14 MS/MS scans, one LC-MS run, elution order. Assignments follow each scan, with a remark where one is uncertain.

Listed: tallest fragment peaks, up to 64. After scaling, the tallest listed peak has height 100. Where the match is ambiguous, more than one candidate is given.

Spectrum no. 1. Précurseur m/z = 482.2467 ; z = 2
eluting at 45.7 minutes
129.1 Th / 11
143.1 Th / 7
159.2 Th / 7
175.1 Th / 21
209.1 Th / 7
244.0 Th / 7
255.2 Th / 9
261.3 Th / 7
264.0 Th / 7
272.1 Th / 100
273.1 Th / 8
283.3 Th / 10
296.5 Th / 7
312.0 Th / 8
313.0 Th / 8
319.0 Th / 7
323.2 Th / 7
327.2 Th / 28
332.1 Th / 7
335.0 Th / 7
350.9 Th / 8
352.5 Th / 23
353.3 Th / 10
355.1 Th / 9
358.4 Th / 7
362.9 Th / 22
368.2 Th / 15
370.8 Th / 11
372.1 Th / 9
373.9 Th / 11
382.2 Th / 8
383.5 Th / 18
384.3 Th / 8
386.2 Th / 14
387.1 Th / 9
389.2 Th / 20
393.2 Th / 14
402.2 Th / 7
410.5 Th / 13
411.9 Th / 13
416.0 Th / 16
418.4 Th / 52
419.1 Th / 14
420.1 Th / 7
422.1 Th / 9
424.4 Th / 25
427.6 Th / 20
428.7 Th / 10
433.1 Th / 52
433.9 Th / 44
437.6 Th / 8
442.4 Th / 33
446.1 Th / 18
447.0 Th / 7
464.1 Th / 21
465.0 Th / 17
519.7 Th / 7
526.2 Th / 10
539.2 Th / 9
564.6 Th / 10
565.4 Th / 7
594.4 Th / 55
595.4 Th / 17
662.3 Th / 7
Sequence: GLRPST[+79.9663]PR [0.85]; GLRPS[+79.9663]TPR [0.15]
Formula: C37H67N14O14P
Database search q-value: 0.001
Fragment annotation (best match): 175.1 -> y1; 272.1 -> y2; 327.2 -> b3; 424.4 -> b4; 255.2 -> y2-NH3; 355.1 -> y3-H3PO4; 442.4 -> y4-H3PO4; 539.2 -> y5-H3PO4; 594.4 -> b6-H3PO4; 143.1 -> a2; 433.1 -> parent-H3PO4^2; 595.4 -> b6-H3PO4+i

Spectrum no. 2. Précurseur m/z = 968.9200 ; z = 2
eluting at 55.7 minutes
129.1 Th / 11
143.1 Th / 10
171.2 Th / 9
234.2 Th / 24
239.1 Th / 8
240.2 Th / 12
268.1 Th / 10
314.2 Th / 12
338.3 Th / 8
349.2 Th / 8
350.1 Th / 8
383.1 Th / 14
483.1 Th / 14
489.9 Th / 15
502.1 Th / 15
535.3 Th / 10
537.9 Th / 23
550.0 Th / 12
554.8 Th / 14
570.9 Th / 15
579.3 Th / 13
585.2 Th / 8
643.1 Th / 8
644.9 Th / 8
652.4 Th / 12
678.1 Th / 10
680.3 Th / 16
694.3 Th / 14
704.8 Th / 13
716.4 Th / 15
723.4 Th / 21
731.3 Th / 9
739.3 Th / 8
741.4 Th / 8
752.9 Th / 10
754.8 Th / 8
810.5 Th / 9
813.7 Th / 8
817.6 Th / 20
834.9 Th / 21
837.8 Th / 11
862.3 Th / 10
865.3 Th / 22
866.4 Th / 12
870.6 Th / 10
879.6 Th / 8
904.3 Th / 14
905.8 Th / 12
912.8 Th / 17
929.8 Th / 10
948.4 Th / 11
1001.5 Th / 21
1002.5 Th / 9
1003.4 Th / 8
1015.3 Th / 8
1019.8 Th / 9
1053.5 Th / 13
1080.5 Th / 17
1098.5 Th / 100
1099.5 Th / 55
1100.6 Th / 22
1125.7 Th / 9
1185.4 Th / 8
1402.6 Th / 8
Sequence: AVS[+79.9663]PTDSTPPSTHTEDSK [0.95]
Formula: C76H122N21O36P
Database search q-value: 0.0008
Fragment annotation: 234.2 -> y2; 349.2 -> y3; 579.3 -> y5; 716.4 -> y6; 904.3 -> y8; 1001.5 -> y9; 1098.5 -> y10; 550.0 -> y10^2; 171.2 -> b2; 338.3 -> b3; 129.1 -> y1-H2O; 834.9 -> y16-H3PO4^2; 240.2 -> b3-H3PO4; 741.4 -> b8-H3PO4; 143.1 -> a2; 1002.5 -> y9+i; 1099.5 -> y10+i

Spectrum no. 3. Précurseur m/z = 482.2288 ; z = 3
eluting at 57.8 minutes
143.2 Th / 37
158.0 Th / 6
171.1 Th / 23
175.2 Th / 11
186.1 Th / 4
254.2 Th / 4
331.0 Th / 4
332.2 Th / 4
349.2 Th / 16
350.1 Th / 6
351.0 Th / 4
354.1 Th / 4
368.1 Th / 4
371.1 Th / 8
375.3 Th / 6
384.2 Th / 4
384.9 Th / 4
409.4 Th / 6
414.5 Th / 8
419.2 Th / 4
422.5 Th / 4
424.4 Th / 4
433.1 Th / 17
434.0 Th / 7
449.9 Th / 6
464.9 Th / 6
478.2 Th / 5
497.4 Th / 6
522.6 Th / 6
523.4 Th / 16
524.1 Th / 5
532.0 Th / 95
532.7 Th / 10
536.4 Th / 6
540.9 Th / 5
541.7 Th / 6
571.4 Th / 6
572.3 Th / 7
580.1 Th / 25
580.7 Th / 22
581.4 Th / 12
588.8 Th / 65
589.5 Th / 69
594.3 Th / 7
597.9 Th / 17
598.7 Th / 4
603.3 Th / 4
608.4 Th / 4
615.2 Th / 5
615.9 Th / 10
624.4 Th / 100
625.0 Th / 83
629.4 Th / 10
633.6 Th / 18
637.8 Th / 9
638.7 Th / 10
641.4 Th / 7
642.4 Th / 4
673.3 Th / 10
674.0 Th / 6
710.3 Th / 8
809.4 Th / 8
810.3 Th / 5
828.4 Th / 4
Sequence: VANPRVS[+79.9663]YESSR [0.99]
Formula: C57H94N19O23P
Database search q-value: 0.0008
Fragment annotation: 175.2 -> y1; 349.2 -> y3; 478.2 -> y4; 641.4 -> y5; 532.7 -> y8^2; 580.7 -> y9^2; 637.8 -> y10^2; 673.3 -> y11^2; 171.1 -> b2; 710.3 -> y6-H3PO4; 809.4 -> y7-H3PO4; 523.4 -> y8-H2O^2; 588.8 -> y10-H3PO4^2; 624.4 -> y11-H3PO4^2; 143.2 -> a2; 642.4 -> y5+i; 810.3 -> y7-H3PO4+i

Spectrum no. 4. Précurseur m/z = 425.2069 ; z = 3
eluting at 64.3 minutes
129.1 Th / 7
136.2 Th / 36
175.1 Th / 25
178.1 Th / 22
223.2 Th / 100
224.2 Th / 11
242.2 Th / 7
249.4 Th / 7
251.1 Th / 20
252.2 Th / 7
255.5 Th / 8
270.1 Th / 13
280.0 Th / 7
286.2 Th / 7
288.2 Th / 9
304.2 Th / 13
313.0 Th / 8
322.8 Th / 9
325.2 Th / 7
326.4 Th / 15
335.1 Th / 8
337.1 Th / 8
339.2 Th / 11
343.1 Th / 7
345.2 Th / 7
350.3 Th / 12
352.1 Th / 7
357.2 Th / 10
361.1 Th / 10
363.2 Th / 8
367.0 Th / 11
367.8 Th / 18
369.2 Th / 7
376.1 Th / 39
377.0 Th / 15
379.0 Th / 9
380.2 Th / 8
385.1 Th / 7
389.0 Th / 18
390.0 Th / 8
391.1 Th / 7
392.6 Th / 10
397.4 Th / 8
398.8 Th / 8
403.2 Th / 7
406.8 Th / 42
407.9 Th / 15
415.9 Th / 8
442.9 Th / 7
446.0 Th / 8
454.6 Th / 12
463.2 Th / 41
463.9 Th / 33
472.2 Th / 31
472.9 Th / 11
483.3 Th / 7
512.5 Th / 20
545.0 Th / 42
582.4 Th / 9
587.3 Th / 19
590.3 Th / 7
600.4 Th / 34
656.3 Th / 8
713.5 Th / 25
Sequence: SYLRS[+79.9663]PSVER [0.95]
Formula: C51H85N16O20P
Fragment annotation: 175.1 -> y1; 304.2 -> y2; 403.2 -> y3; 587.3 -> y5; 512.5 -> y8^2; 251.1 -> b2; 286.2 -> y2-H2O; 406.8 -> y7-H3PO4^2; 545.0 -> y9-H3PO4^2; 223.2 -> a2; 136.2 -> immonium Y

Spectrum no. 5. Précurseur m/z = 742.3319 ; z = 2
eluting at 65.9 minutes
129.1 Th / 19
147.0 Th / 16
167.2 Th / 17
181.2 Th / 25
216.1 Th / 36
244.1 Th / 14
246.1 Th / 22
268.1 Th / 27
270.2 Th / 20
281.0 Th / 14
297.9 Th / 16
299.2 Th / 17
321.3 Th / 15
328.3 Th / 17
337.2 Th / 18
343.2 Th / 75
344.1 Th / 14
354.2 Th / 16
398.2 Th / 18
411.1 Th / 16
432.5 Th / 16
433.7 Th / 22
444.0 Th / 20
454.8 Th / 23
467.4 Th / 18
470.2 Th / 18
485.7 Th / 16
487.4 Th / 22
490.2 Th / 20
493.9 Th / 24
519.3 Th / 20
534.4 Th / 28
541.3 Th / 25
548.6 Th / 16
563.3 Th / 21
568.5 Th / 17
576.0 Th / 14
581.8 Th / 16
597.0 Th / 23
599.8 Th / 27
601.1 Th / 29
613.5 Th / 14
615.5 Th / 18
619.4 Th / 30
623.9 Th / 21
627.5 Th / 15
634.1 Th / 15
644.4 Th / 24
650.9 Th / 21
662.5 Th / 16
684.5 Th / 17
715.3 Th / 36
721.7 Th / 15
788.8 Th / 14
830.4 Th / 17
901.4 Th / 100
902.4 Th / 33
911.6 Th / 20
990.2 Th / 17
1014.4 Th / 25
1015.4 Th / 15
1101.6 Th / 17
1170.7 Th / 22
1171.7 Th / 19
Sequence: SQS[+79.9663]SIADNNGSPVK [0.80]; SQSS[+79.9663]IADNNGSPVK [0.15]
Fragment annotation (best match): 147.0 -> y1; 246.1 -> y2; 343.2 -> y3; 487.4 -> y5; 601.1 -> y6; 715.3 -> y7; 830.4 -> y8; 901.4 -> y9; 1014.4 -> y10; 1101.6 -> y11; 216.1 -> b2; 129.1 -> y1-H2O; 902.4 -> y9+i; 1015.4 -> y10+i

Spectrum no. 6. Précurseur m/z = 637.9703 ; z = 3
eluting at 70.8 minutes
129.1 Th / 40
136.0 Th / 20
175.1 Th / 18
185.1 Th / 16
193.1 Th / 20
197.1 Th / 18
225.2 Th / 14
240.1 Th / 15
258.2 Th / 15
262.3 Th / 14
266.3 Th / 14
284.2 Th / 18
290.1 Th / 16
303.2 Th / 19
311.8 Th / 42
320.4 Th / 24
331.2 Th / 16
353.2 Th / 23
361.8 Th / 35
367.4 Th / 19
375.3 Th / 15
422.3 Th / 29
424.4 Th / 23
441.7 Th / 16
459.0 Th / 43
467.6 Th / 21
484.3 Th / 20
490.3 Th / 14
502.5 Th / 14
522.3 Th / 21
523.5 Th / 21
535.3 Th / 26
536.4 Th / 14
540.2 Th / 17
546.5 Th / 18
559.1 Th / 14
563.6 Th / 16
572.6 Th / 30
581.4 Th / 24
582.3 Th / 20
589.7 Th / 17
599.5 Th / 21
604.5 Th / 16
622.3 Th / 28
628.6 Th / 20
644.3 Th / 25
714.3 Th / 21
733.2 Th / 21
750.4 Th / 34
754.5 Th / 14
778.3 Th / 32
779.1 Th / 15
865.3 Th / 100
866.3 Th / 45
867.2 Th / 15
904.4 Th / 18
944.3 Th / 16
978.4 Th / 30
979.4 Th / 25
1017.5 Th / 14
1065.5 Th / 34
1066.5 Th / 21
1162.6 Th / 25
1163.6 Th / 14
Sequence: KLEHNQPSISY[+79.9663]IC[+57.0215]SR [0.99]
Formula: C78H127N24O28PS
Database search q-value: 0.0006
Fragment annotation: 175.1 -> y1; 262.3 -> y2; 422.3 -> y3; 535.3 -> y4; 778.3 -> y5; 865.3 -> y6; 978.4 -> y7; 1065.5 -> y8; 1162.6 -> y9; 311.8 -> b5^2; 750.4 -> b6; 424.4 -> b7^2; 225.2 -> b2-NH3; 604.5 -> b5-H2O; 459.0 -> b8-H2O^2; 866.3 -> y6+i; 1066.5 -> y8+i; 1163.6 -> y9+i

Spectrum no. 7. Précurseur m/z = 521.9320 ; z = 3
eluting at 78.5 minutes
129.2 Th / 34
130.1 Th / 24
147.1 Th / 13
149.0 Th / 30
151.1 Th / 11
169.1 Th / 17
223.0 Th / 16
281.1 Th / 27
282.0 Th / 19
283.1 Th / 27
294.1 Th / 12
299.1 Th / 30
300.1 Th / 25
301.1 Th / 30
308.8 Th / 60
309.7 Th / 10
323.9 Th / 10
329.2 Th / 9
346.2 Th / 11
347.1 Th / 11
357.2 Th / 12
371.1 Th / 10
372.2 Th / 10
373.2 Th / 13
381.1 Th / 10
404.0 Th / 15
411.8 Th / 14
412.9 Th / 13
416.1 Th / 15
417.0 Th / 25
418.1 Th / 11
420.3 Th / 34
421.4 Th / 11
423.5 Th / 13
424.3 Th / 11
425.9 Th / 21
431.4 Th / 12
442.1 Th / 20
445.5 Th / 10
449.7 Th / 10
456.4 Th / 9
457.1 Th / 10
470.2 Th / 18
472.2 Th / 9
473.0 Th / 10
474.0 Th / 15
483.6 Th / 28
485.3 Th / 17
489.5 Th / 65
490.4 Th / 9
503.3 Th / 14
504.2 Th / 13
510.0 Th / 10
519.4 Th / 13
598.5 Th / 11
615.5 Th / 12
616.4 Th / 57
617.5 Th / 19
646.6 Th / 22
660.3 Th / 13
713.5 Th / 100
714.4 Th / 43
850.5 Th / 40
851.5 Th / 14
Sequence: RQSILDHPVGS[+79.9663]FK [0.99]
Formula: C66H107N20O22P
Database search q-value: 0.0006
Fragment annotation: 147.1 -> y1; 294.1 -> y2; 485.3 -> b4; 598.5 -> b5; 713.5 -> b6; 357.2 -> b6^2; 850.5 -> b7; 425.9 -> b7^2; 420.3 -> y4-H3PO4; 519.4 -> y5-H3PO4; 616.4 -> y6-H3PO4; 308.8 -> y6-H3PO4^2; 129.2 -> a1 or y1-H2O; 489.5 -> parent-H3PO4^3; 421.4 -> y4-H3PO4+i; 617.5 -> y6-H3PO4+i

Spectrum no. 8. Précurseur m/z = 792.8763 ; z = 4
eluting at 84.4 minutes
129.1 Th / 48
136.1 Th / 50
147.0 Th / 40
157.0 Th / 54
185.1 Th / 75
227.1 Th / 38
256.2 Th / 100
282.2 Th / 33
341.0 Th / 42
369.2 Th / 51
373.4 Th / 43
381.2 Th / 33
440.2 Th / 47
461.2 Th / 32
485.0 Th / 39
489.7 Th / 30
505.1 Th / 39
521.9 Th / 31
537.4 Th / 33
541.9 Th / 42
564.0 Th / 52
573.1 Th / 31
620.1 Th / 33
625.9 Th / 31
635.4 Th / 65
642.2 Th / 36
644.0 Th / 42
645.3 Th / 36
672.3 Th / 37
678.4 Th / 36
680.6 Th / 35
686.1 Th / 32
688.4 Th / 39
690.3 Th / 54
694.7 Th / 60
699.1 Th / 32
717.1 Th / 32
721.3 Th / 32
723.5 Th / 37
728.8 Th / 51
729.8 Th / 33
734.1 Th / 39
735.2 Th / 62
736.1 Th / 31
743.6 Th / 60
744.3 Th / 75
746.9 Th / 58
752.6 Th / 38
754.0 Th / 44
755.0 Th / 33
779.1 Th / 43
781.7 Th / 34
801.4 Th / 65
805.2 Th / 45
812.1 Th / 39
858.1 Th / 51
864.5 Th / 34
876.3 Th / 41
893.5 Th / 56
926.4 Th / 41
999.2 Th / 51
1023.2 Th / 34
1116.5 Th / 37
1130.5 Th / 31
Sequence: SPALISHSKT[+79.9663]QGS[+79.9663]LPEASQYYQHTLHK [0.20]; SPALIS[+79.9663]HS[+79.9663]KTQGSLPEASQYYQHTLHK [0.15]; SPALIS[+79.9663]HSKTQGS[+79.9663]LPEASQYYQHTLHK [0.15]; SPALIS[+79.9663]HSKT[+79.9663]QGSLPEASQYYQHTLHK [0.15]
Fragment annotation (best match): 147.0 -> y1; 635.4 -> y5; 926.4 -> y7; 801.4 -> y13^2; 858.1 -> y14^2; 185.1 -> b2; 256.2 -> b3; 369.2 -> b4; 157.0 -> a2; 136.1 -> immonium Y

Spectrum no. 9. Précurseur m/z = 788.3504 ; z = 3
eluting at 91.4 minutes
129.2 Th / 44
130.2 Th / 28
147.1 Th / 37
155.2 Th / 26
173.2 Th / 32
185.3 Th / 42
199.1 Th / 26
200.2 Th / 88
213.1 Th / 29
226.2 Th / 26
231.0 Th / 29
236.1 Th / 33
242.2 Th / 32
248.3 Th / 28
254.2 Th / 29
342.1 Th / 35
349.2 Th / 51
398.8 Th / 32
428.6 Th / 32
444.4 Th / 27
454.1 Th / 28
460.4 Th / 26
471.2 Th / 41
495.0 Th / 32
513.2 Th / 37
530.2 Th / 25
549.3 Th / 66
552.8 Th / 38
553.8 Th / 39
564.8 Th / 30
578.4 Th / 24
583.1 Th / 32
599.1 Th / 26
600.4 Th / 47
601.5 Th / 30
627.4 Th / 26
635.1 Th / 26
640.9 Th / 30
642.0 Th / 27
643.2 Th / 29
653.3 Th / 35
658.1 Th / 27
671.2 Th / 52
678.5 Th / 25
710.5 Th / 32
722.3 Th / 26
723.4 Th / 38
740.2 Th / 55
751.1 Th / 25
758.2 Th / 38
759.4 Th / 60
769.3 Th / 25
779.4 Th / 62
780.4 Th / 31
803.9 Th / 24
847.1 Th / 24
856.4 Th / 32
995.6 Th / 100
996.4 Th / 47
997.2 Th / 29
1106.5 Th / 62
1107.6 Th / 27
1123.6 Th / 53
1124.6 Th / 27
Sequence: S[+79.9663]GSQEEASPSSIQSETETVTTK [0.45]; SGS[+79.9663]QEEASPSSIQSETETVTTK [0.45]; SGSQEEAS[+79.9663]PSSIQSETETVTTK [0.05]
Fragment annotation (best match): 147.1 -> y1; 248.3 -> y2; 349.2 -> y3; 549.3 -> y5; 678.5 -> y6; 779.4 -> y7; 995.6 -> y9; 1123.6 -> y10; 769.3 -> b7; 856.4 -> b8; 342.1 -> b4-H3PO4; 471.2 -> b5-H3PO4; 780.4 -> y7+i; 996.4 -> y9+i; 1124.6 -> y10+i

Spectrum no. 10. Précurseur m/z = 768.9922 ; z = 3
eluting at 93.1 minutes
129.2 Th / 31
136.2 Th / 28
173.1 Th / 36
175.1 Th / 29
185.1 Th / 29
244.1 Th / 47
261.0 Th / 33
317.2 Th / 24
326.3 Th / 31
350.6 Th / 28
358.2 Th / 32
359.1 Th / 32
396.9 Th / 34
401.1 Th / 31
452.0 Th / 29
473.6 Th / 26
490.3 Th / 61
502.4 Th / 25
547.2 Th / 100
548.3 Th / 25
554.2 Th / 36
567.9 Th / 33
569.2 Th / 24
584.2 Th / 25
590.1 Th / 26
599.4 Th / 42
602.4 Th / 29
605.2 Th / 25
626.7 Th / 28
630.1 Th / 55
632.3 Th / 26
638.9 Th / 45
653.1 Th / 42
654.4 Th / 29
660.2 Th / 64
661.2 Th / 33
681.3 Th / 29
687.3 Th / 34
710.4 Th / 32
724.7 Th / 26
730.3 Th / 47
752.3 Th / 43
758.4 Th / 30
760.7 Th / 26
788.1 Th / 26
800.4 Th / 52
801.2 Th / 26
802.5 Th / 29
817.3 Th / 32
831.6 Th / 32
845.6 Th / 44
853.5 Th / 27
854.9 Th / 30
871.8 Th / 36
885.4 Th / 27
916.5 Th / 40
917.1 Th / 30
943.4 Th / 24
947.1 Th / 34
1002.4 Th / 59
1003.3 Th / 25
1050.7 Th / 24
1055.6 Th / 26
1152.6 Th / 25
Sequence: RS[+79.9663]SSFLGQGDSTSDFYDNNK [0.50]; RSSS[+79.9663]FLGQGDSTSDFYDNNK [0.25]; RSS[+79.9663]SFLGQGDSTSDFYDNNK [0.20]
Fragment annotation (best match): 261.0 -> y2; 490.3 -> y4; 800.4 -> y6; 1002.4 -> y8; 758.4 -> b6; 943.4 -> b8; 547.2 -> b5-H3PO4; 452.0 -> b9-H3PO4^2; 917.1 -> b17-H3PO4^2; 129.2 -> a1 or y1-H2O; 653.1 -> y5 or y11^2; 136.2 -> immonium Y; 548.3 -> b5-H3PO4+i; 801.2 -> y6+i; 1003.3 -> y8+i

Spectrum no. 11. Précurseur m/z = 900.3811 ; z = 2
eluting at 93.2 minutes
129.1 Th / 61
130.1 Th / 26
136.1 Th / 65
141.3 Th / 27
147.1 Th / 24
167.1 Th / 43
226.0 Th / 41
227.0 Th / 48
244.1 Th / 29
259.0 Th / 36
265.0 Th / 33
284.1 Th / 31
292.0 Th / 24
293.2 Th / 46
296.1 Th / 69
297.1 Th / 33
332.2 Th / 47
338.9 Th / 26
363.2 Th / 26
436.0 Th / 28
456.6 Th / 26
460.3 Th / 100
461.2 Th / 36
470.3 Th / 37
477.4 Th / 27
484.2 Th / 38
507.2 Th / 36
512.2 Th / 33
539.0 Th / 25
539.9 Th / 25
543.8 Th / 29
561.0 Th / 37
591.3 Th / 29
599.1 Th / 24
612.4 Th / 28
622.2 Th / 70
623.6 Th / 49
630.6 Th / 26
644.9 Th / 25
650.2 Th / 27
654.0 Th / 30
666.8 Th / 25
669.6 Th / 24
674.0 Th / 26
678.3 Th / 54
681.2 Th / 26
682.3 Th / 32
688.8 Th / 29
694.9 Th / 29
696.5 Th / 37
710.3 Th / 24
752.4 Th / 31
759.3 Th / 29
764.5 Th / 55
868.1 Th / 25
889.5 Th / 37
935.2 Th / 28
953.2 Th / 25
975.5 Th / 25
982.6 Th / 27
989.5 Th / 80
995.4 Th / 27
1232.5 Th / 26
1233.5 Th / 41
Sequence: SSS[+79.9663]PEENPITSMPSEK [0.75]; SS[+79.9663]SPEENPITSMPSEK [0.10]; S[+79.9663]SSPEENPITSMPSEK [0.10]
Fragment annotation (best match): 363.2 -> y3; 460.3 -> y4; 591.3 -> y5; 678.3 -> y6; 989.5 -> y9; 1232.5 -> y11; 681.2 -> y12^2; 129.1 -> y1-H2O; 764.5 -> y14-H3PO4^2; 244.1 -> b3-H3PO4; 470.3 -> b5-H3PO4; 599.1 -> b6-H3PO4; 147.1 -> y1 or a2; 461.2 -> y4+i

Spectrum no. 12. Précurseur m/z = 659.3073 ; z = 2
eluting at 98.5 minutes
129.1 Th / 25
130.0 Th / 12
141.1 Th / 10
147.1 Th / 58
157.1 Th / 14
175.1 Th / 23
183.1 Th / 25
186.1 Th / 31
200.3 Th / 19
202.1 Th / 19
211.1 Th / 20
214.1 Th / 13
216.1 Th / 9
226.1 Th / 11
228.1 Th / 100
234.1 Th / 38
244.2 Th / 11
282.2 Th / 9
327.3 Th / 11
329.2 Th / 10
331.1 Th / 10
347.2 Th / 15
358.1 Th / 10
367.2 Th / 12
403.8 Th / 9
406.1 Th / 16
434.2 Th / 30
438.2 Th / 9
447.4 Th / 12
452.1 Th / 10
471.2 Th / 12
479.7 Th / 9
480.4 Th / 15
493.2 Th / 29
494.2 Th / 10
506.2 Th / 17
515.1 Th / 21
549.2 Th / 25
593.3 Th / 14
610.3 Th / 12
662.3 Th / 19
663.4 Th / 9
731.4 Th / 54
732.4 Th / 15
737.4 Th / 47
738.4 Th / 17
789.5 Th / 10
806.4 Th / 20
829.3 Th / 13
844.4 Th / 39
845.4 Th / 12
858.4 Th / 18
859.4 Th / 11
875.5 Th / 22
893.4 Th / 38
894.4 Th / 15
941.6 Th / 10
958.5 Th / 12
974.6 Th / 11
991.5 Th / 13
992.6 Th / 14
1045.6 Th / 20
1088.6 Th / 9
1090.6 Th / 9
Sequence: SSSNLS[+79.9663]LDSLSK [0.98]
Formula: C50H89N14O25P
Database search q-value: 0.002
Fragment annotation: 234.1 -> y2; 347.2 -> y3; 434.2 -> y4; 549.2 -> y5; 662.3 -> y6; 829.3 -> y7; 175.1 -> b2; 129.1 -> y1-H2O; 216.1 -> y2-H2O; 731.4 -> y7-H3PO4; 844.4 -> y8-H3PO4; 958.5 -> y9-H3PO4; 1045.6 -> y10-H3PO4; 157.1 -> b2-H2O; 358.1 -> b4-H2O; 471.2 -> b5-H2O; 147.1 -> y1 or a2; 610.3 -> parent-H3PO4^2; 663.4 -> y6+i; 732.4 -> y7-H3PO4+i; 845.4 -> y8-H3PO4+i

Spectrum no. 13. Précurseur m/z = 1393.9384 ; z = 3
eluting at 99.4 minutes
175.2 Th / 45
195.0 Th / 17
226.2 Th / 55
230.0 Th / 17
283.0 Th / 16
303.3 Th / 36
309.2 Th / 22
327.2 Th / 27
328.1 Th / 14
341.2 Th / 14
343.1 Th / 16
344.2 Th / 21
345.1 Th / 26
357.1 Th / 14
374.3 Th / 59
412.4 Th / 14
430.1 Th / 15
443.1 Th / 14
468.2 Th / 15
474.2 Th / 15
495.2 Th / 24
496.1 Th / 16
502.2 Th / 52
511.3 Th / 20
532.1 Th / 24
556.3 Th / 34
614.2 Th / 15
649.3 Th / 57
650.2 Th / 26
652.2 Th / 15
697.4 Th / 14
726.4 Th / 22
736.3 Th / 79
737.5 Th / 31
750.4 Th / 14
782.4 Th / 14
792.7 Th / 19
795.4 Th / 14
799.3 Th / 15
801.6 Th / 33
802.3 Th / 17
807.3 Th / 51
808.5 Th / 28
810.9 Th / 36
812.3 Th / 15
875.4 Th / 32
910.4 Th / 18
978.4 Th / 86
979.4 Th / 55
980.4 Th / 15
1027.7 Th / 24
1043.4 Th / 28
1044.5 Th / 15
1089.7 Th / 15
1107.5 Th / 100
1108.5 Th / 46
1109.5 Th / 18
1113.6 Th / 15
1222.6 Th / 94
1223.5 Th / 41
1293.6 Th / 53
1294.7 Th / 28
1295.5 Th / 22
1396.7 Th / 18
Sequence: DTSNNNNSNVNDEDNDLLTQDNNPQTADEGNASFQAQR [0.90]
Formula: C163H251N55O75
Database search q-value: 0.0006
Fragment annotation: 175.2 -> y1; 303.3 -> y2; 374.3 -> y3; 502.2 -> y4; 649.3 -> y5; 736.3 -> y6; 807.3 -> y7; 978.4 -> y9; 1107.5 -> y10; 1222.6 -> y11; 1293.6 -> y12; 532.1 -> b5; 357.1 -> y3-NH3; 1043.4 -> b10-NH3; 650.2 -> y5+i; 737.5 -> y6+i; 808.5 -> y7+i; 979.4 -> y9+i; 1044.5 -> b10-NH3+i; 1108.5 -> y10+i; 1223.5 -> y11+i; 1294.7 -> y12+i

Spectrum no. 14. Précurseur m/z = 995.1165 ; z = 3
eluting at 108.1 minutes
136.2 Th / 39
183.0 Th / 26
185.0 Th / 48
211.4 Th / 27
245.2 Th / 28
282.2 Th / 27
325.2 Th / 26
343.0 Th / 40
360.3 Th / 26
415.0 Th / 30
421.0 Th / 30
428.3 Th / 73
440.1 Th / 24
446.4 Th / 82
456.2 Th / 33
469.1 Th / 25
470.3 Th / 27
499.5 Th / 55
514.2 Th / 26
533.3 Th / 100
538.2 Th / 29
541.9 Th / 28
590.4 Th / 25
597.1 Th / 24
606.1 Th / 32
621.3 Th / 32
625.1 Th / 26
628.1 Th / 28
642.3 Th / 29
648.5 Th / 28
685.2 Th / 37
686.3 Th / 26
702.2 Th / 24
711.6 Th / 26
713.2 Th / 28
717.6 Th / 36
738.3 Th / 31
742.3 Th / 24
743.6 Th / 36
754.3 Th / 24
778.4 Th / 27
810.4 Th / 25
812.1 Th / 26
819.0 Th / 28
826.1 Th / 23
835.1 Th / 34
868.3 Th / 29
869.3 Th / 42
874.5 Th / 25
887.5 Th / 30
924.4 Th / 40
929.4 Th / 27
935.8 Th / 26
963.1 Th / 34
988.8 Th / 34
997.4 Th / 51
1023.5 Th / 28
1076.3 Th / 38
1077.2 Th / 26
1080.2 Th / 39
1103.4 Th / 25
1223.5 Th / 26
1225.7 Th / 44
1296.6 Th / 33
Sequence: RADQGPQDEVEATQMNDLTS[+79.9663]AISPSSR [0.60]; RADQGPQDEVEATQMNDLT[+79.9663]SAISPSSR [0.25]
Fragment annotation (best match): 446.4 -> y4; 533.3 -> y5; 717.6 -> y7; 343.0 -> b3; 868.3 -> b8; 997.4 -> b9; 499.5 -> b9^2; 1225.7 -> b11; 1296.6 -> b12; 245.2 -> y2-NH3; 887.5 -> y9-H3PO4; 325.2 -> b3-H2O

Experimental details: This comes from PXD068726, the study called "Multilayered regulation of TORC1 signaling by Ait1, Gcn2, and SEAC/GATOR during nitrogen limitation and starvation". The sample was taken from Saccharomyces cerevisiae. Digested with trypsin. Acquired on Orbitrap Fusion Lumos. The fragment scans are low resolution (about ±0.5 m/z).